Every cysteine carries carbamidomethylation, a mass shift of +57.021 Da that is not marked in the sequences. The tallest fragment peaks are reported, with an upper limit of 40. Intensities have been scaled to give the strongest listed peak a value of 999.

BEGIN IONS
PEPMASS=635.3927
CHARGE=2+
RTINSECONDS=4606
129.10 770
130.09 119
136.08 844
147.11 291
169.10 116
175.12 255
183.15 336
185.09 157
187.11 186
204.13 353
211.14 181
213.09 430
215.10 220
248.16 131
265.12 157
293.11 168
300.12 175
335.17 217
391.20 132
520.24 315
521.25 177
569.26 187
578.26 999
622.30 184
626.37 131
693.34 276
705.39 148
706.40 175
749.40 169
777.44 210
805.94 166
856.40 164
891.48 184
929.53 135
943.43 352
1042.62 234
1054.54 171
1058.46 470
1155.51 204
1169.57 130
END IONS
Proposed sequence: KVLAIELENLK
Reliability: 0.90
Mass error: +0.4 ppm; Cleavages seen: 3 of 10; Source protein: Shootin-1 (Shtn1, Q8K2Q9); Position in protein: 159-169; Organism: Mus musculus; Observed mass: 1268.771 Da; Stretches of unproven order: K1-V2, A4-L10
Marked peaks: {"y1-H2O": 129.10, "y1-NH3": 130.09, "y1": 147.11, "b2-NH3": 211.14, "y8": 929.53, "y9": 1042.62}
Further peaks fit a co-eluting peptide: LPDSYATWMGK (2+), giving y2 204.13, y3 335.17, y4 521.25, y5 622.30, y6 693.34, y7 856.40, y8 943.43, y9 1058.46, y10 1155.51

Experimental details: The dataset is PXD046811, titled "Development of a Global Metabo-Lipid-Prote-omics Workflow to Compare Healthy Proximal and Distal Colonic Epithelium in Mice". Sample origin: Mus musculus. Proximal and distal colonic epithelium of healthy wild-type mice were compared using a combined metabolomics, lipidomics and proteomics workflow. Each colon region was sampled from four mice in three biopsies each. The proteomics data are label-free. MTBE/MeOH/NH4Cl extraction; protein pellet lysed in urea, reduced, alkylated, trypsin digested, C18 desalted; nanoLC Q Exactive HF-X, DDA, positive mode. Recorded for this sample: genotype: wild type; health: healthy. Protein digestion was performed with trypsin. MS2 spectra: HCD, acquired on Q Exactive HF-X.